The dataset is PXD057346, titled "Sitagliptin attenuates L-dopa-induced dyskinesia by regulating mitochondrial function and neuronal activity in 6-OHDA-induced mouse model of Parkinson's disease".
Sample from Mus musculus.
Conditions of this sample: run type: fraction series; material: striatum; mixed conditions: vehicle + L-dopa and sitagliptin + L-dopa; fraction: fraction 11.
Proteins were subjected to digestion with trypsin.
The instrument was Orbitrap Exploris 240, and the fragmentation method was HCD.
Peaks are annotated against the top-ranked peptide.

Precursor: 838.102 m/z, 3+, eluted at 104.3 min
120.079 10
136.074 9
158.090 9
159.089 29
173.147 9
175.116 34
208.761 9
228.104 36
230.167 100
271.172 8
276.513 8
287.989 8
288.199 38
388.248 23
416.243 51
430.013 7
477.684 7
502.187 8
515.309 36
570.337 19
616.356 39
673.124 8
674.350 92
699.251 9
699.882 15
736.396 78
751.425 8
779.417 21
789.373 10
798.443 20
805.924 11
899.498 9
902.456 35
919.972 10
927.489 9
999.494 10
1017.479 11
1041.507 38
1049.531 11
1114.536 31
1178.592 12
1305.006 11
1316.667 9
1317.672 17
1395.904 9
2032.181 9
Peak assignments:
y1: 175.116
y2: 288.199
y5: 674.350
y6: 789.373
y7: 902.456
y8: 1017.479
y9: 1114.536
y10^2: 736.396
y14^2: 999.494
b1: 416.243
b2: 515.309
b3: 616.356
b4: 779.417
b6: 1041.507
b7^2: 699.882
b9^2: 805.924
b11^2: 919.972
y1-NH3: 158.090
y2-NH3: 271.172
a1: 388.248
a4: 751.425
int(DAWE): 502.187
int(N[+0.9840]K[+229.1629]P): 570.337
imm F: 120.079
imm Y: 136.074
imm W: 159.089
tag ion: 230.167
Candidate sequences: {"[+229.1629]-WVTYFN[+0.9840]K[+229.1629]PDIDAWELR": "99%"}
PTMs: a TMT 6/10/11-plex tag on the N-terminus, deamidation on N6 and a TMT 6/10/11-plex tag on K7 | Elemental formula: C114[13C]8H176N24[15N]2O31 | Monoisotopic mass: 2511.3204 Da | Matched intensity: 78% | Bond coverage: 12 of 15 | Measured neutral mass: 2511.284 Da | Residues the ladder does not order: F5-N6, A12-E14